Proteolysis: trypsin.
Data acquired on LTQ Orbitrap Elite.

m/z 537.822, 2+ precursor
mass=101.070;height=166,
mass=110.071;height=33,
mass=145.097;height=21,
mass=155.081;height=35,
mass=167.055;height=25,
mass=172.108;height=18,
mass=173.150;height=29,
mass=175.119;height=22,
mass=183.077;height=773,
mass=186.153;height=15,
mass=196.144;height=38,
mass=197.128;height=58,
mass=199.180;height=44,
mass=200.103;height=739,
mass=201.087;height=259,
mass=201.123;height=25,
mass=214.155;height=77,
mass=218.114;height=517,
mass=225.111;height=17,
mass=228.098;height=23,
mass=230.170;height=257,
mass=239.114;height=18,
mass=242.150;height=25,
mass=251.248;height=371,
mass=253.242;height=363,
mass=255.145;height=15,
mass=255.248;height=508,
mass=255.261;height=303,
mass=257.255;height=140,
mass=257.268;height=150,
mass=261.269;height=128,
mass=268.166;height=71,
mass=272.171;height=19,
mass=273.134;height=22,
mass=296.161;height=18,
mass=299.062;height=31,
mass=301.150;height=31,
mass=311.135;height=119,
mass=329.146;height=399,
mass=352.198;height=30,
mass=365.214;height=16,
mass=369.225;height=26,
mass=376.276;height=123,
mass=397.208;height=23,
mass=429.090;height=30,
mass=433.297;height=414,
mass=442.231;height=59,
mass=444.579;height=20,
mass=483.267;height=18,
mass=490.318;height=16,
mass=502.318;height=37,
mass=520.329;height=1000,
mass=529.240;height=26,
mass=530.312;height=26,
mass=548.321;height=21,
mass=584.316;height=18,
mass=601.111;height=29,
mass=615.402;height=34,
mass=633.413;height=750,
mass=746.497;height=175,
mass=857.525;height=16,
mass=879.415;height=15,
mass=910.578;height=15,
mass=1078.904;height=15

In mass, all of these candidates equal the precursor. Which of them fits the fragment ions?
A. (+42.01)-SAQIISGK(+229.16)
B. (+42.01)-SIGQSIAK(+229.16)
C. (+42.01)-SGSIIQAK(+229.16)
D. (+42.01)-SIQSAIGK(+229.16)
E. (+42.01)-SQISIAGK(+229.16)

Which one? A, (+42.01)-SAQIISGK(+229.16). Matching the b and y ions to the spectrum gives 8 for A, 1 for B, 1 for C, 2 for D and 2 for E.

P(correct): 99%
Fragment matches: imm Q at 101.070 | internal AQ-CO at 172.108 | b(2)-H2O at 183.077 | internal AQ at 200.103 | b(2) at 201.087 | internal IS at 201.123 | internal QI-CO at 214.155 | tag ion at 230.170 | internal QI at 242.150 | a(3) at 301.150 | b(3)-H2O at 311.135 | b(3) at 329.146 | y(1) at 376.276 | y(2) at 433.297 | b(4) at 442.231 | y(3)-H2O at 502.318 | y(3) at 520.329 | y(4)-H2O at 615.402 | y(4) at 633.413 | y(5) at 746.497 | y(6)-NH3 at 857.525